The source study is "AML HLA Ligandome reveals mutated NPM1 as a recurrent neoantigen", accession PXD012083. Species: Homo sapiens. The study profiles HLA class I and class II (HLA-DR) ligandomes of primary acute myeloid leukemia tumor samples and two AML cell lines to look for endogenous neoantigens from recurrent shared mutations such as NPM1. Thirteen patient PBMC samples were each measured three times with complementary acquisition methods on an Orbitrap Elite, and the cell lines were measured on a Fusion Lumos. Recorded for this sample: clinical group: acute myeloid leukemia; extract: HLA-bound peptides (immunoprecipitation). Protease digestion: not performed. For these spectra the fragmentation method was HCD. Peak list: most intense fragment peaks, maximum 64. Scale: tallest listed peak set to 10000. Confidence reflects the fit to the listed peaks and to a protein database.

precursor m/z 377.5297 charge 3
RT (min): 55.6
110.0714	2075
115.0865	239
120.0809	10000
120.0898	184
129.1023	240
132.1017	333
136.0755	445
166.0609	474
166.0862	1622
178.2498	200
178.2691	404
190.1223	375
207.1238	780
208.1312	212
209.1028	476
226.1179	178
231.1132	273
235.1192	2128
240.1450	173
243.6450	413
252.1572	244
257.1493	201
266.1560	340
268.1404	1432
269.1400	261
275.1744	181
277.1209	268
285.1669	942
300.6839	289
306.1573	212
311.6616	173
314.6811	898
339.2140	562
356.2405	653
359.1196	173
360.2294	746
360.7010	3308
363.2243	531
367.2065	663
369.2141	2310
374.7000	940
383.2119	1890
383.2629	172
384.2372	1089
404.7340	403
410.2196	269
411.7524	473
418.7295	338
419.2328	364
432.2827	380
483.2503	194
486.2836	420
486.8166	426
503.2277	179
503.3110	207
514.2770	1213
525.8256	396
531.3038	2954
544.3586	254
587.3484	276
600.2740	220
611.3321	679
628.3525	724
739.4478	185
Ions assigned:
166.09  y1 +F
503.23  y4 +HAE
600.27  y5 +P
285.17  b2 +QR
384.24  b3 +V
531.30  b4 +F
266.16  b4^2+
628.35  b5 +P
314.68  b5^2+
383.21  b6^2+ +H
418.73  b7^2+ +A
483.25  b8^2+ +E
277.12  y2-H2O
268.14  b2-NH3
367.21  b3-NH3
514.28  b4-NH3
257.15  b4-H2O^2+
611.33  b5-NH3
374.70  b6-NH3^2+
410.22  b7-NH3^2+
356.24  a3
503.31  a4
207.12  PH-CO internal
209.10  HA internal
235.12  PH internal
306.16  PHA internal
110.07  imm(H)
120.08  imm(F)
419.23  b7^2+ 13C
Suggested sequence: QRVFPHAEF
How sure: 0.99
Modifications: none
Elemental formula: C53H75N15O13
Intensity explained: 68%
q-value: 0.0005
Organism: Homo sapiens
Residues whose order the peaks leave open: Q1-R2